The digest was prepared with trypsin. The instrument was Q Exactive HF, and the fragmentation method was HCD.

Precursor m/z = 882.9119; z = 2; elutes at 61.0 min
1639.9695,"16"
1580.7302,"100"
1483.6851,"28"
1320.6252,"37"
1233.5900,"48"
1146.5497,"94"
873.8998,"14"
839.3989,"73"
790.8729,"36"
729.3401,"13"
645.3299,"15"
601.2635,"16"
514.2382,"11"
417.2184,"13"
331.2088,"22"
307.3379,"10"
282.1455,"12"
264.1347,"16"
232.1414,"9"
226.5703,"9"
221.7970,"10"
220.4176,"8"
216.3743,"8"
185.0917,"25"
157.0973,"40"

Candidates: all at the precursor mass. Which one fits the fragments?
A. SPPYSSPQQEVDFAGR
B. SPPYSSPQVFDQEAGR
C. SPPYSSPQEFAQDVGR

C fits best.

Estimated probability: 99%
Annotation:
  157.10 a(2)
  185.09 b(2)
  232.14 y(2)
  264.13 b(3)-H2O
  282.15 b(3)
  331.21 y(3)
  514.24 b(5)-H2O
  601.26 b(6)-H2O
  645.33 y(6)
  790.87 y(14)²⁺
  839.40 y(15)²⁺
  873.90 precursor-H2O²⁺
  1146.55 y(10)
  1233.59 y(11)
  1320.63 y(12)
  1483.69 y(13)
  1580.73 y(14)